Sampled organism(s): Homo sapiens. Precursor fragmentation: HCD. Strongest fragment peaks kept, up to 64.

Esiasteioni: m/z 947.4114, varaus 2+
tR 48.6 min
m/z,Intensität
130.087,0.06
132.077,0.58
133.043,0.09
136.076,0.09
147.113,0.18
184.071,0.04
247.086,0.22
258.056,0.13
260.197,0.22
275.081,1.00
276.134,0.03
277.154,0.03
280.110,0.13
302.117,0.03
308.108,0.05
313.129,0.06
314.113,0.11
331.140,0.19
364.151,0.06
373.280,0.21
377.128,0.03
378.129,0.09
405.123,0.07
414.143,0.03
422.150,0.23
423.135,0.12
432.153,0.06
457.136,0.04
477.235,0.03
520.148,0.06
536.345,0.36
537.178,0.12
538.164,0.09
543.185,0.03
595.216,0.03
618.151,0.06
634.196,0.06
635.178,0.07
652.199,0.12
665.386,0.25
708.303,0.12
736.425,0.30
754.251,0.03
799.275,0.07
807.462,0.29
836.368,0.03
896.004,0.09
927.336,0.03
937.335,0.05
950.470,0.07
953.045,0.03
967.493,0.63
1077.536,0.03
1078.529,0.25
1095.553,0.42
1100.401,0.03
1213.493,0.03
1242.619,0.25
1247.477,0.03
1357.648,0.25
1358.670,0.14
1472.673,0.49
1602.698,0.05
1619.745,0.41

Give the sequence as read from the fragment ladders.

The precursor at m/z 947.4114 with charge 2+ has a neutral mass of 1892.808 Da.

Take water plus a proton (19.018) as the start and read the y series from the C-terminus:
y1 147.113: +128.095 = K
y2 260.197: +113.084 = L/I
y3 373.280: +113.083 = L/I
y4 536.345: +163.065 = Y
y5 665.386: +129.041 = E
y6 736.425: +71.039 = A
y7 807.462: +71.037 = A
y8 967.493: +160.031 = C(+57.02)
y9 1095.553: +128.060 = Q
y10 1242.619: +147.066 = F
y11 1357.648: +115.029 = D
y12 1472.673: +115.025 = D
y13 1619.745: +147.072 = F
What remains between the final y ion and the whole peptide (MH+)? 274.07 = possibly C(+57.02) + N

b-ion series, N-terminus onward, starting at 1.007 (a proton):
b2 275.081: +274.074 = possibly C(+57.02) + N
b3 422.150: +147.069 = F
b4 537.178: +115.028 = D
b5 652.199: +115.021 = D
b6 799.275: +147.076 = F
b7 927.336: +128.061 = Q

So far the sequence reads <gap 274.074>FDDFQC[Carbamidomethyl]AAEYLLK, with masses in place of the unread parts. L stands for leucine or isoleucine, which have the same mass.

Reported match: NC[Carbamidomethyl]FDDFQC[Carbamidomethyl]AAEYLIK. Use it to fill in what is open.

The gap of 274.074 is NC[Carbamidomethyl], calculated 274.074.
Calculated mass 1892.807 Da; observed 1892.808 Da.

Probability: 99%
Annotated peaks: y1-NH3 130.087 | imm C(cam) 133.043 | imm Y 136.076 | y1 147.113 | a2 247.086 | b2-NH3 258.056 | y2 260.197 | b2 275.081 | FQ internal 276.134 | YL internal 277.154 | C[Carbamidomethyl]F-CO internal 280.110 | C[Carbamidomethyl]F internal 308.108 | AEY internal 364.151 | y3 373.280 | FDD internal 378.129 | b3-NH3 405.123 | b3 422.150 | C[Carbamidomethyl]FD internal 423.135 | C[Carbamidomethyl]AAE internal 432.153 | AEYL internal 477.235 | b4-NH3 520.148 | y4 536.345 | b4 537.178 | C[Carbamidomethyl]FDD internal 538.164 | b5-H2O 634.196 | b5-NH3 635.178 | b5 652.199 | y5 665.386 | y6 736.425 | b6 799.275 | y7 807.462 | b7 927.336 | y8-NH3 950.470 | y8 967.493 | y9-H2O 1077.536 | y9-NH3 1078.529 | y9 1095.553 | y10 1242.619 | y11 1357.648 | y12 1472.673 | y13 1619.745